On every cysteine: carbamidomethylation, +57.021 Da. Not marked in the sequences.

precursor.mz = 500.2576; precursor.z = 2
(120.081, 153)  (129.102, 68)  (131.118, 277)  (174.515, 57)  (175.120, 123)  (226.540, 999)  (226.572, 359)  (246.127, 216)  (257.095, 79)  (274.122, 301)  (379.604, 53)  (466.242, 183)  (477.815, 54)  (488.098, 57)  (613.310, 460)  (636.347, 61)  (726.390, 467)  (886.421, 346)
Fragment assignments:
* 175.120 = y1+ +R
* 466.242 = y4+ +GFS
* 613.310 = y5+ +F
* 726.390 = y6+ +L
* 886.421 = y7+ +C
* 274.122 = b2+ +IC
* 246.127 = a2+
* 120.081 = immonium F
Ranking:
#1 ICLFGFSR 0.99
PTMs: only the fixed ones; Monoisotopic mass: 998.5008 Da; Share of listed intensity explained: 52%; Backbone bonds with an ion: 5 of 7; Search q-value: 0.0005; Neutral mass: 998.501 Da; Order not fixed by the main ion series: G5-S7

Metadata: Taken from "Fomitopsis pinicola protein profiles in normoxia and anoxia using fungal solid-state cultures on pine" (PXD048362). Taxon: Fomitopsis pinicola. Peptides were produced with trypsin as the protease. The data come from Orbitrap Exploris 480.